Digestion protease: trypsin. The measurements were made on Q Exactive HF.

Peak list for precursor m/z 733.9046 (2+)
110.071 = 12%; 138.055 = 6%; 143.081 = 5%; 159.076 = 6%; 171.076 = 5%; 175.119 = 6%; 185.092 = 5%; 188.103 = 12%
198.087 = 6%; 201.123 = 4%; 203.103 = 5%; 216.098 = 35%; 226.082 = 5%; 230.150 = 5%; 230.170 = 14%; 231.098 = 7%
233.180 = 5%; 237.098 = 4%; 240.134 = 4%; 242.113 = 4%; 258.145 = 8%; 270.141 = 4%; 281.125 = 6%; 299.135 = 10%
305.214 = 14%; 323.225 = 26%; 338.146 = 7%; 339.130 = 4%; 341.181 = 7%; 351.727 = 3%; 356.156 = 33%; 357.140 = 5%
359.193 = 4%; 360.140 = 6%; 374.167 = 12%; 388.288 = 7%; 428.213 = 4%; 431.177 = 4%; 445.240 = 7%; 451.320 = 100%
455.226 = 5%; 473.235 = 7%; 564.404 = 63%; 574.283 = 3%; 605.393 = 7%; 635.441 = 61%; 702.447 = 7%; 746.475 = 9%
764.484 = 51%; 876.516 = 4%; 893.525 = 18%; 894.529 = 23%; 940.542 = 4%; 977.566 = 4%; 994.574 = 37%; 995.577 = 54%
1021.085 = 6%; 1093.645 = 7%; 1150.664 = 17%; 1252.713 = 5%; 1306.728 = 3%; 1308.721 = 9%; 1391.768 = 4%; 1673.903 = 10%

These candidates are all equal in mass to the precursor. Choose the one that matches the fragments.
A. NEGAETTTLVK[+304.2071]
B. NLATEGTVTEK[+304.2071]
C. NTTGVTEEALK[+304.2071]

It is C, NTTGVTEEALK[+304.2071]. The b and y ions that match come to 1 for A, 1 for B and 12 for C.

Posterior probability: 0.99
Fragment annotation: int(TG) at 159.076, int(TT-H2O) at 185.092, a2 at 188.103, b2-H2O at 198.087, int(VT) at 201.123, int(TT) at 203.103, b2 at 216.098, int(TE) at 231.098, int(TGV-H2O) at 240.134, int(TGV) at 258.145, b3-H2O at 299.135, cleaved tag at 305.214, b4-H2O at 356.156, b4-NH3 at 357.140, int(TTGV) at 359.193, int(TEE) at 360.140, b4 at 374.167, int(TEEA) at 431.177, a5 at 445.240, y1 at 451.320, b5-H2O at 455.226, b5 at 473.235, y2 at 564.404, b6 at 574.283, y3 at 635.441, y4-H2O at 746.475, y4 at 764.484, y5 at 893.525, y6 at 994.574, y7 at 1093.645, y8 at 1150.664